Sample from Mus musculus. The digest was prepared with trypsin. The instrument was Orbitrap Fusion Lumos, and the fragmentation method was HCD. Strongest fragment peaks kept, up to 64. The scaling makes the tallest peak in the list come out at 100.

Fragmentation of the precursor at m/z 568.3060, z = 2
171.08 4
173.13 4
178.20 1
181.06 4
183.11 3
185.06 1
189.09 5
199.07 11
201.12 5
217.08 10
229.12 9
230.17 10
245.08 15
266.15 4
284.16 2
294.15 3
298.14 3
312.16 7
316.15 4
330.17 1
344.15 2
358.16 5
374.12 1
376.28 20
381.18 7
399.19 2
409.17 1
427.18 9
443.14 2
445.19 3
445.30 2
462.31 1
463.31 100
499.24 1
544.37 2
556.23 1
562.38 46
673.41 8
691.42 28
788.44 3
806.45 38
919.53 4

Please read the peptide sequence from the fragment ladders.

Precursor neutral mass is 1134.597 Da (m/z 568.3060, charge state 2+).

y series read C-terminus first; origin at water plus a proton (19.018):
y1 376.28: +357.26 = K(+229.16)
y2 463.31: +87.03 = S
y3 562.38: +99.07 = V
y4 691.42: +129.04 = E
y5 806.45: +115.03 = D
y6 919.53: +113.08 = L/I
Difference between MH+ and the last y ion: 216.07 = a gap that may be D + T, or E + S (this step gives no order)

The b ions, taken from the N-terminus, build up from a proton (1.007):
b2 217.08: +216.07 = a gap that may be D + T, or E + S (this step gives no order)
b3 330.17: +113.09 = L/I
b4 445.19: +115.02 = D

Putting the steps together: [gap 216.07]LDEVSK[TMT6plex]. This is not a full sequence. Mass does not tell L from I, so L stands for either.

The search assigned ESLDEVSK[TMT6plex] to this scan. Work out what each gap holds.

The gap of 216.07 is ES, calculated 216.075.
The whole peptide comes to 1134.597 Da, against 1134.597 measured.

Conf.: high, 99%
What each peak is:
376.28  y1
463.31  y2
562.38  y3
691.42  y4
806.45  y5
919.53  y6
217.08  b2
330.17  b3
445.19  b4
445.30  y2-18
544.37  y3-18
673.41  y4-18
788.44  y5-18
199.07  b2-18
312.16  b3-18
427.18  b4-18
556.23  b5-18
189.09  a2
173.13  int. SL-28
183.11  int. SL-18
201.12  int. SL
229.12  int. LD
245.08  int. DE
298.14  int. SLD-18
316.15  int. SLD
344.15  int. DEV
358.16  int. LDE
230.17  intact tag